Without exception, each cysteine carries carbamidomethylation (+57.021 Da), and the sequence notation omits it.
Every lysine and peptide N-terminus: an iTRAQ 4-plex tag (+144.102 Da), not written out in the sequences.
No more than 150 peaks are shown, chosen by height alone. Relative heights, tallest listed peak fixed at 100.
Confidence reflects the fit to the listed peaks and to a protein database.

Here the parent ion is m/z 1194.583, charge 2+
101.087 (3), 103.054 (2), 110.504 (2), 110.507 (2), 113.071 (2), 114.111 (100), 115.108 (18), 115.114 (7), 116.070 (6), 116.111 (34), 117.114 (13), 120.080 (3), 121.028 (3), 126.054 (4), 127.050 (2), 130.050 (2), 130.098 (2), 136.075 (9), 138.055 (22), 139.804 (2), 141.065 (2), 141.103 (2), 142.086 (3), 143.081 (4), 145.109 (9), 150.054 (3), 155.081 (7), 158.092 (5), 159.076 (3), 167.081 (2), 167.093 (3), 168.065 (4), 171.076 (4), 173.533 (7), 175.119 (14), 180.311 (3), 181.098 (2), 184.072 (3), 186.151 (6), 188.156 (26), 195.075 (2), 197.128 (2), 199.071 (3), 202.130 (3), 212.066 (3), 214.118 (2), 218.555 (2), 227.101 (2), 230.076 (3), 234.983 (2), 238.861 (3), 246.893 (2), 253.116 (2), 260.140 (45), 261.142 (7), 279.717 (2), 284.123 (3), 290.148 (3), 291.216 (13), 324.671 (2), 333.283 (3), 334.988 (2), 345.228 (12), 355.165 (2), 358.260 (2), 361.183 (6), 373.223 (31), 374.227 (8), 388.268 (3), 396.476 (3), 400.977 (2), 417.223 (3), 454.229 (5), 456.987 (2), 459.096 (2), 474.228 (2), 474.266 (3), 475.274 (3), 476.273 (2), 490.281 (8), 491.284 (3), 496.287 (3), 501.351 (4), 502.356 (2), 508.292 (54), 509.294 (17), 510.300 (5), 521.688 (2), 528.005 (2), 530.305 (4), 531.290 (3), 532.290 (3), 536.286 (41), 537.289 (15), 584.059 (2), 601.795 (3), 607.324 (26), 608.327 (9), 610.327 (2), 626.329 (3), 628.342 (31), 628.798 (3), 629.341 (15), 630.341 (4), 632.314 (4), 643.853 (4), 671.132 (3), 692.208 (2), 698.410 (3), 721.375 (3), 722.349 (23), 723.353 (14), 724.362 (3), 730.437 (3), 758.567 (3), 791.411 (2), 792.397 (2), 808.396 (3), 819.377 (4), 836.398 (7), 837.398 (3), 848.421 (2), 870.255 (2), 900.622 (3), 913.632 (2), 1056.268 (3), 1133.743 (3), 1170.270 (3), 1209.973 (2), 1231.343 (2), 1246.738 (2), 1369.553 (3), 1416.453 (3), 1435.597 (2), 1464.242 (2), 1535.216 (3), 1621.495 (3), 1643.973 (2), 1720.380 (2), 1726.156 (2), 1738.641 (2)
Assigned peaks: 114.111 [reporter], 115.108 [reporter], 115.114 [reporter], 116.111 [reporter], 117.114 [reporter], 136.075 [imm(Y)], 141.065 [int. GT-H2O], 145.109 [whole tag], 155.081 [int. PG], 158.092 [y1-NH3], 159.076 [int. GT], 175.119 [y1], 214.118 [int. NV], 260.140 [b1], 261.142 [b1+i], 290.148 [y2], 345.228 [a2], 361.183 [y3], 373.223 [b2], 374.227 [b2+i], 454.229 [int. PGIAD], 474.266 [y4], 508.292 [a3], 509.294 [a3+i], 510.300 [a3+2i], 531.290 [y5], 536.286 [b3], 537.289 [b3+i], 607.324 [b4], 608.327 [b4+i], 610.327 [y6-H2O], 628.342 [y6], 629.341 [y6+i], 630.341 [y6+2i], 721.375 [b5], 791.411 [y7]
Candidate sequences:
  DLYANNVLSGGTTM[Oxidation]YPGIADR: 99%
Modifications: oxidation on M14; Chemical formula: C100[13C]3H162N27[15N]O35S; Calculated monoisotopic mass: 2387.1549 Da; Bond coverage: 12 of 20; Neutral mass: 2387.151 Da

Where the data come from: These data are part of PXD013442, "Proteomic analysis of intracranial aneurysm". The analysed material came from Homo sapiens. The sample: material: brain vessel tissue; groups in itraq mix: control and three intracranial aneurysm subgroups (pooled). The protein sample was treated with trypsin for digestion. Precursors were fragmented using HCD; instrument: LTQ Orbitrap.